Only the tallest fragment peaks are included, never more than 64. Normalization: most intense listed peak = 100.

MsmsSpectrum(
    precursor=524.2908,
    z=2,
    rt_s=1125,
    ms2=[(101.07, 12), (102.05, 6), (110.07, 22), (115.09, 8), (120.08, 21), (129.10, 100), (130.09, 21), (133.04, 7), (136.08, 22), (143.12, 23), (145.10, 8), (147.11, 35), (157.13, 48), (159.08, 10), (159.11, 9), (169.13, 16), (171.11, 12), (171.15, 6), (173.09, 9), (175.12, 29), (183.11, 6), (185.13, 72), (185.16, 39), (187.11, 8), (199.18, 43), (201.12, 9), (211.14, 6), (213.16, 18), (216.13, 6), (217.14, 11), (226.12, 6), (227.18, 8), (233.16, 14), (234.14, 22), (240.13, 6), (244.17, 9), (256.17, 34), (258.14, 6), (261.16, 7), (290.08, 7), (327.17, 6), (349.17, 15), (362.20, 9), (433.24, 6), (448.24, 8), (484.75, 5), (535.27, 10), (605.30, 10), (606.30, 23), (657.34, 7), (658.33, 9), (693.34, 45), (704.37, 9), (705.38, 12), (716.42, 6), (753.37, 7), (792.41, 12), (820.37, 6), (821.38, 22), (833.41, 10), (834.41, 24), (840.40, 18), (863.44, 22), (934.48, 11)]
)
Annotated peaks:
- y1, 147.11
- y2, 234.14
- y3, 349.17
- y4, 448.24
- y5, 535.27
- y6, 606.30
- y7, 693.34
- y8, 792.41
- y9, 863.44
- y10, 934.48
- b2, 185.13
- b3, 256.17
- y1-H2O, 129.10
- y1-NH3, 130.09
- y2-H2O, 216.13
- a2, 157.13
- int. AVS-H2O, 240.13
- int. AVS, 258.14
Proposed peptide: LAAVSASVDSK
Confidence in the match: 0.90
Molecular formula: C44H78N12O17
Precursor error: +6.0 ppm
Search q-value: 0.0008
Precursor neutral mass: 1046.567 Da
Order not shown by the fragments: none

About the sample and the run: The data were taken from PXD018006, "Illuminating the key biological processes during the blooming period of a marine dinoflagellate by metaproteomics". Biological source: Prorocentrum donghaiense. Experimental condition: material: cells (field phytoplankton); setting: coastal sea, dinoflagellate bloom area; extract: tryptic peptides, high-pH reversed-phase fraction. The digestion used trypsin. Peptides were fragmented with HCD and the spectra were recorded on Q Exactive HF.